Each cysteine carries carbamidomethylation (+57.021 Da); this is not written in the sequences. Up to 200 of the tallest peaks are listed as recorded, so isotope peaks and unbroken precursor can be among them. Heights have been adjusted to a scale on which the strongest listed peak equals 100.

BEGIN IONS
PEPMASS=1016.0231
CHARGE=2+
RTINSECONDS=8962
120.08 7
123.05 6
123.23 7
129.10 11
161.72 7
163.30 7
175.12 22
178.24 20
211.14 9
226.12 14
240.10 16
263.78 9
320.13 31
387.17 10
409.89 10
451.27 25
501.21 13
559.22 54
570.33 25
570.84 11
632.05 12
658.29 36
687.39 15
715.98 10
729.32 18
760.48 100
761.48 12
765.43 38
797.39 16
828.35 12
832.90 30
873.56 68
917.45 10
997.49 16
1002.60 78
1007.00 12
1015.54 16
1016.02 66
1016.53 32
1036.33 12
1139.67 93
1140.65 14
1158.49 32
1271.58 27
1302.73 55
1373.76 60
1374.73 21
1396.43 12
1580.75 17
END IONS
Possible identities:
1. (pyro)-QQFDGVAYHELPLVYIR (firm)
Molecular formula: C96H139N23O26
Monoisotopic mass: 2030.0262 Da
Precursor error: +2.7 ppm
Explained intensity: 75%
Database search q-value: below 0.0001
Observed mass: 2030.032 Da
Fragment ions: 120.08 is imm F, 175.12 is y_1, 211.14 is int(LP), 240.10 is b_2, 320.13 is int(FDG), 387.17 is b_3, 451.27 is y_3, 501.21 is int(AYHE), 559.22 is b_5, 570.33 is y_9++, 658.29 is b_6, 687.39 is y_11++, 729.32 is b_7, 760.48 is y_6, 761.48 is y_6 iso1, 765.43 is y_13++, 873.56 is y_7, 1002.60 is y_8, 1016.02 is precursor++, 1016.53 is precursor++ iso1, 1139.67 is y_9, 1158.49 is b_10, 1271.58 is b_11, 1302.73 is y_10, 1373.76 is y_11

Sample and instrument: Organism: Caenorhabditis elegans. Sample conditions: material: whole body; genotype: wild type; treatment: Pseudomonas lurida MYb11; time: 12 h post L4 (young adult); medium: peptone-free medium plates. The protein sample was treated with trypsin for digestion. Setup: Orbitrap Fusion Lumos, HCD.